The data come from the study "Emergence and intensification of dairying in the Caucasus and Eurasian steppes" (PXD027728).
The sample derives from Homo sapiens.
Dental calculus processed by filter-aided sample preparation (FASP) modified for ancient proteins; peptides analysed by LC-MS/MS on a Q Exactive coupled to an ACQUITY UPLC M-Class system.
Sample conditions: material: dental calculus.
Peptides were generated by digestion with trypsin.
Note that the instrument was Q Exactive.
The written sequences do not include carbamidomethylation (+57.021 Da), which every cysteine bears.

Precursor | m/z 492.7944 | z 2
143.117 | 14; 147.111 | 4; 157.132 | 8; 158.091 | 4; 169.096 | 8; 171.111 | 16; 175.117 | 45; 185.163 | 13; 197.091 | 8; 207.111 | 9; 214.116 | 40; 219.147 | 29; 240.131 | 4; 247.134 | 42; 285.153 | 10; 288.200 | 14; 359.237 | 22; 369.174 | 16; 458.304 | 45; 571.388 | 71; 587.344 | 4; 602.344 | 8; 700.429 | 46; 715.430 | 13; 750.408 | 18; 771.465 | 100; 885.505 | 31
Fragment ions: 175.117 -> y1 +R; 288.200 -> y2 +I; 571.388 -> y5 +GLL; 700.429 -> y6 +Q[Deamidated]; 771.465 -> y7 +A; 885.505 -> y8 +N; 214.116 -> b2 +VN; 285.153 -> b3 +A; 158.091 -> y1-NH3; 197.091 -> b2-NH3; 143.117 -> int. GL-CO; 171.111 -> int. GL
First choice: VNAQ[Deamidated]GLLIR
Estimated confidence: 0.98
Also possible: -
Error: -2.2 ppm | Bond coverage: 6 of 8 | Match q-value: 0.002 | Protein: piRNA biogenesis protein EXD1 (EXD1, Q8NHP7) | Position in protein: 324-332